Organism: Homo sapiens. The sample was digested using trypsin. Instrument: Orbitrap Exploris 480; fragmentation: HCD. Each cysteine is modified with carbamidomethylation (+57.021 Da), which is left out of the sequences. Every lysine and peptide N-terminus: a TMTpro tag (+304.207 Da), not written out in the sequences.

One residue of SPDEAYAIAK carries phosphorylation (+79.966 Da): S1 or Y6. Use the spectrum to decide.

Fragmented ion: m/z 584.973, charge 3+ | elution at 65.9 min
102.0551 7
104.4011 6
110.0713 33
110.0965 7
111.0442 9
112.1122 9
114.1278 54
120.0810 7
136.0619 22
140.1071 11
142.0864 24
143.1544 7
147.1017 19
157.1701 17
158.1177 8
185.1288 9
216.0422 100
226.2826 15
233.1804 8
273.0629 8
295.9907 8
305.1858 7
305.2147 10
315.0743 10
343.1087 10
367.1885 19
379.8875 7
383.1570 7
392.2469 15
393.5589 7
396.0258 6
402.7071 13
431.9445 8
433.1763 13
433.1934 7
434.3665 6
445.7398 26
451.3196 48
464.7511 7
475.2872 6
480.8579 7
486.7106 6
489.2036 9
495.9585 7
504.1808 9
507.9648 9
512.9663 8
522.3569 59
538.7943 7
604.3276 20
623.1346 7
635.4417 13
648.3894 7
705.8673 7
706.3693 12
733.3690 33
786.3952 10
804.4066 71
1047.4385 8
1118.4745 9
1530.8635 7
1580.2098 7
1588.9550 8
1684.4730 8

The position is Y6, as in SPDEAY[Phospho]AIAK. Agreement with b3 at 604.3276, b4 at 733.3690 and b5 at 804.4066 is found for Y6 but not for S1.

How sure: 0.99
Matched peaks:
* 102.0551 = imm(E)
* 216.0422 = imm(Y(ph))
* 305.2147 = whole tag
* 392.2469 = b1
* 451.3196 = y1
* 522.3569 = y2
* 604.3276 = b3
* 635.4417 = y3
* 733.3690 = b4
* 786.3952 = b5-H2O
* 804.4066 = b5
* 1047.4385 = b6
* 1118.4745 = b7